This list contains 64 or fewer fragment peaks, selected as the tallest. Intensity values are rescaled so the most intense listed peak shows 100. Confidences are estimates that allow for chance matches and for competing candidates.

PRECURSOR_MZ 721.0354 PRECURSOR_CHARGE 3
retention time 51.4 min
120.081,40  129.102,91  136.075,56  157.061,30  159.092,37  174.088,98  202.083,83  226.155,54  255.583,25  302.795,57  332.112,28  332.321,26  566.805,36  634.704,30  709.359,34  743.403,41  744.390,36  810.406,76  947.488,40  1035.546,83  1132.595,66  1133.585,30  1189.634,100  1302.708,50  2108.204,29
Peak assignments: 709.359 is y7 | 810.406 is y8 | 1035.546 is y10 | 1132.595 is y11 | 566.805 is y11(2+) | 1189.634 is y12 | 1302.708 is y13 | 202.083 is b2 | 174.088 is a2 | 226.155 is PK internal | 120.081 is immonium F
Ranked matches: {"NSNSEDIVLGPPKTAFASASR": 0.90}
Formula: C92H149N27O33; Calculated monoisotopic mass: 2160.0811 Da; Bonds covered: 7 of 20

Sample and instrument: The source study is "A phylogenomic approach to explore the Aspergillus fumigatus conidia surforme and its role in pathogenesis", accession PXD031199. Conditions of this sample: material: conidial surface peptides (trypsin shaving); medium: potato dextrose agar. Digestion was done with trypsin. Mass spectrometer: Q Exactive HF.